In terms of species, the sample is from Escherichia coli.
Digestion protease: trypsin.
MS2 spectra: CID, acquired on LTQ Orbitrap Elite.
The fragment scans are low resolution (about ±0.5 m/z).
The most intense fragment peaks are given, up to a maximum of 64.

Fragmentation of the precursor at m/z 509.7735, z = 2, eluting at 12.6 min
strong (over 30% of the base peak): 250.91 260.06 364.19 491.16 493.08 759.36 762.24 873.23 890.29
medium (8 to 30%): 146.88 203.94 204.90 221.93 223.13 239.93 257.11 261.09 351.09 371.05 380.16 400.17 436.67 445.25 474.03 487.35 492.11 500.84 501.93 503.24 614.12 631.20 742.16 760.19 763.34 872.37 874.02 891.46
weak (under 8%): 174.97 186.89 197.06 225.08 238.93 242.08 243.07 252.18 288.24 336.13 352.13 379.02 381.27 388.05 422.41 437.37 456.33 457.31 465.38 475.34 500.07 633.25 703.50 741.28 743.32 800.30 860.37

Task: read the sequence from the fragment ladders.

The precursor appears at m/z 509.7735 with charge 2+; its neutral mass is 1017.532 Da.

y series read C-terminus first; origin at water plus a proton (19.018):
y1 146.88: +127.86 = K/Q
y2 260.06: +113.18 = L/I
y4 503.24: +243.18 = maybe D + K/Q, or E + N, or G + W, or R + S; order not shown
y5 631.20: +127.96 = K/Q
y6 762.24: +131.04 = M
y7 890.29: +128.05 = K/Q
Spacing between the final y ion and MH+: 128.25 = K/Q

Reading from the N-terminal end, the b series starts at a proton (1.007):
b2 257.11: +256.10 = a mass that would fit K/Q + K/Q
b3 388.05: +130.94 = M
b? 759.36: +371.31 = a gap of unknown composition
b? 872.37: +113.01 = L/I
Gap from the last b ion to MH+ - H2O: 128.16 = K/Q

The steps fix (K/Q)(K/Q)M(K/Q)[243.18]L(K/Q), where a mass stands for residues that they leave open. Any L could be I.

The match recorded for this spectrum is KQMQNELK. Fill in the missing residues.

Gap 243.18 -> NE (243.086)
Total: 1017.528 Da calculated, 1017.532 Da from the precursor.

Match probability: 0.99
Peak identities: y1 = 146.88 | b2-H2O = 238.93 | b2-NH3 = 239.93 | y2-H2O = 242.08 | y4++ = 252.18 | b2 = 257.11 | y2 = 260.06 | b3-NH3 or y3-H2O = 371.05 | b6++ = 380.16 | b3 = 388.05 | b7++ or y7-H2O++ = 436.67 | prec-H2O++ = 500.84 | y4 = 503.24 | y5-NH3 = 614.12 | y5 = 631.20 | b6-H2O = 741.28 | b6-NH3 = 742.16 | b6-NH3 13C = 743.32 | b6 = 759.36 | b6 13C = 760.19 | y6 = 762.24 | y6 13C = 763.34 | b7 = 872.37 | y7 = 890.29 | y7 13C = 891.46